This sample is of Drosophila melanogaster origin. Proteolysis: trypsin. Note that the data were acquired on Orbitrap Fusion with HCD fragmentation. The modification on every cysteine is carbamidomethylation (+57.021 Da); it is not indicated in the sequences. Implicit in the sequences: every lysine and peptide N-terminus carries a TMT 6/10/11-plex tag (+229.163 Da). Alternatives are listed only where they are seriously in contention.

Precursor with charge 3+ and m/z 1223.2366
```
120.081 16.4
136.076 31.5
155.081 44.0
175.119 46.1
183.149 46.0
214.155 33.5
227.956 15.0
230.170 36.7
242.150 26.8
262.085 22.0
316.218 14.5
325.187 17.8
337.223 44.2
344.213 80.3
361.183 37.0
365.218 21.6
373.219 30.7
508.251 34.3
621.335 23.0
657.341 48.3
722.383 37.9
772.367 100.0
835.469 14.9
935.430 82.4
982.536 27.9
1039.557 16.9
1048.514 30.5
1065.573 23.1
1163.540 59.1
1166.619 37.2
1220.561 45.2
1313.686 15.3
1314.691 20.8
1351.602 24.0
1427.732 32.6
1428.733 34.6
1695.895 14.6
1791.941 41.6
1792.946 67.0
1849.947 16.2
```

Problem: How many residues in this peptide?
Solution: Its length is 30 residues.

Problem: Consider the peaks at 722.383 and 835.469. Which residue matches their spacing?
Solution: It works out to 113.086, which fits leucine or isoleucine (L/I) (residue mass 113.084).

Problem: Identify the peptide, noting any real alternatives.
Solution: NPTDDYLDGMM(+15.99)NEAPGPINFTM(+15.99)FLTLFGER
Certainty: 90%

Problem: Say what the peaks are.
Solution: 772.367 (b5); 935.430 (b6); 344.213 (b1); 1792.946 (y16-CH4SO 13C); 1163.540 (b8); 657.341 (b4); 175.119 (y1); 1220.561 (b9); 155.081 (internal PG); 1791.941 (y16-CH4SO); 722.383 (y6); 1166.619 (y10-CH4SO); 361.183 (y3); 230.170 (cleaved tag); 1428.733 (y12-CH4SO 13C); 508.251 (y4); 1427.732 (y12-CH4SO); 136.076 (immonium Y); 1048.514 (b7); 982.536 (y8); 1351.602 (b10); 1065.573 (y9-CH4SO); 621.335 (y5); 262.085 (internal M(+15.99)N); 365.218 (internal PGPI); 1314.691 (y11-CH4SO 13C); 325.187 (internal PIN); 120.081 (immonium F); 1313.686 (y11-CH4SO); 835.469 (y7); 316.218 (a1)

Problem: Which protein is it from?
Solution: Myosin regulatory light chain sqh (sqh, P40423), residues 66 to 95.

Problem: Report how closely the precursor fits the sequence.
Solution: From the calculated m/z, 1223.2367, an error of -0.1 ppm follows.